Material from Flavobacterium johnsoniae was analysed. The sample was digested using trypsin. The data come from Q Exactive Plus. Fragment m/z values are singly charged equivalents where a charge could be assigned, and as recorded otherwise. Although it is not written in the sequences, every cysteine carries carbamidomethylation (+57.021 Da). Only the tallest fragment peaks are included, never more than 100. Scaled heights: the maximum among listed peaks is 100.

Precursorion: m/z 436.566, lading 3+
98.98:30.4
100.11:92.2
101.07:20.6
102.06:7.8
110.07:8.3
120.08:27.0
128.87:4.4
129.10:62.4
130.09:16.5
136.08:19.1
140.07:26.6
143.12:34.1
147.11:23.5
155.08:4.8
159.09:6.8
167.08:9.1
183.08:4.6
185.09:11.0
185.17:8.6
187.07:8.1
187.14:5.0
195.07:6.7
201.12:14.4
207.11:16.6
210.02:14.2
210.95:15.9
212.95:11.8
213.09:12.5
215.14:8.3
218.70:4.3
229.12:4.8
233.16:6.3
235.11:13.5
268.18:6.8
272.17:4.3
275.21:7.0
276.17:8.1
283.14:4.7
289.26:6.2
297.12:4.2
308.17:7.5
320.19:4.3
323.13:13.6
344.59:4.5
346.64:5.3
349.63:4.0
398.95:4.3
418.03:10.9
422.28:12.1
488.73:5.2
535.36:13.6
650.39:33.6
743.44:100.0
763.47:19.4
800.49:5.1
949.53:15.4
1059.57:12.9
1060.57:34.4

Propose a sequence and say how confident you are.
ETQADLDLFKK
Reliability: very strong, 99%

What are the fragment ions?
147.11 y1, 275.21 y2, 422.28 y3, 535.36 y4, 268.18 y4^2+, 650.39 y5, 763.47 y6, 949.53 y8, 129.10 y1-H2O, 130.09 y1-NH3, 1060.57 y9-NH3, 213.09 b2-H2O, 102.06 a1, 101.07 Q immonium, 120.08 F immonium

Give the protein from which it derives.
Peptidase E (SAMN05444388_101131, A0A1M5FW51), residues 71 to 81 (other genes whose proteins hold it: 1).

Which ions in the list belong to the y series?
y1, y2, y3, y4, y5, y6 and y8.

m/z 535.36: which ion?
The peak at m/z 535.36 comes from y4, that is, the last 4 residues (LFKK), charge 1+.